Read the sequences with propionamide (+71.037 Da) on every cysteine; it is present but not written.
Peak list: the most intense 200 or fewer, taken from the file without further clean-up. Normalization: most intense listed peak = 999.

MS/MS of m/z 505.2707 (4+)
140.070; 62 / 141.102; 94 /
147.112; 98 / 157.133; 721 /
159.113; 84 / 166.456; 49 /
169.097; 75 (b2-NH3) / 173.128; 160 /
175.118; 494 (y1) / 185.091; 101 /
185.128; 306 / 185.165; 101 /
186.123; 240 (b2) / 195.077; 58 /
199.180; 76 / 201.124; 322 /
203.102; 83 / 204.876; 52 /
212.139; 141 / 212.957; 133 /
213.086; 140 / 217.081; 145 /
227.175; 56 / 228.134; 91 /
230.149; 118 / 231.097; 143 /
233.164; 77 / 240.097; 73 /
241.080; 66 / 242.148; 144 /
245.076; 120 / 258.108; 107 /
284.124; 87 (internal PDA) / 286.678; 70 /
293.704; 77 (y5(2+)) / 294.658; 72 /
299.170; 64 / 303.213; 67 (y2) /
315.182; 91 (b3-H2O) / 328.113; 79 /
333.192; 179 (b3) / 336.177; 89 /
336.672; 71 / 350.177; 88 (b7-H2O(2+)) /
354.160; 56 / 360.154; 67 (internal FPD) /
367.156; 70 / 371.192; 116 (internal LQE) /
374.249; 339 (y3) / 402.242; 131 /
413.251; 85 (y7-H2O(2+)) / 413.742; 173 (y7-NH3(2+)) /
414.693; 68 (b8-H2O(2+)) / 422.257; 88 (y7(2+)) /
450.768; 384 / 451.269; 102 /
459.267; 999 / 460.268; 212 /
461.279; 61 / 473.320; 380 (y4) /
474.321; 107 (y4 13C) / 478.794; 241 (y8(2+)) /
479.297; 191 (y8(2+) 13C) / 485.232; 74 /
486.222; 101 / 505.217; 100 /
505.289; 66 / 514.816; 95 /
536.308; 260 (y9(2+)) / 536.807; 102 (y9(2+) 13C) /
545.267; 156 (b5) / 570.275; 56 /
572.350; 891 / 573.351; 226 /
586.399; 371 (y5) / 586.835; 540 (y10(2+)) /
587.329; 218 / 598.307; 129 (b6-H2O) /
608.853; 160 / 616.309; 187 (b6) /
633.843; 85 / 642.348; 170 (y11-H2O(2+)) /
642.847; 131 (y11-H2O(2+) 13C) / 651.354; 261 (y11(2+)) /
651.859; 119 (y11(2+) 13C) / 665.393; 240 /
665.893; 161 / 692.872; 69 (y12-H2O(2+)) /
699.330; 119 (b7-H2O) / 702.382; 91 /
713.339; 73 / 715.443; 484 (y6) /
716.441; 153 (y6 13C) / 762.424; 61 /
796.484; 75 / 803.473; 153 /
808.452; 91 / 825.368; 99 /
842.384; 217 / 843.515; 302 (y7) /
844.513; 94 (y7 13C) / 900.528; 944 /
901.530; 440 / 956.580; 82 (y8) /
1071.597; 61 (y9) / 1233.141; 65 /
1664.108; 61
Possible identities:
1. GKFPDATETDLQELVAKR (99%)
Calculated monoisotopic mass: 2017.0480 Da | Mass error: +2.8 ppm | Explained intensity: 39% | Precursor neutral mass: 2017.054 Da | Order not shown by the fragments: G1-K2, P4-D5

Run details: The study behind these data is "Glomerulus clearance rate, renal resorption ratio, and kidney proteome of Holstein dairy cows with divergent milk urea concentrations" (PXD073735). Origin (species): Bos taurus. Experimental condition: strain: German Holstein; material: kidney cortex and medulla; medium: total mixed ration, 15% crude protein. Proteins were subjected to digestion with trypsin. The instrument in this experiment was Q Exactive HF.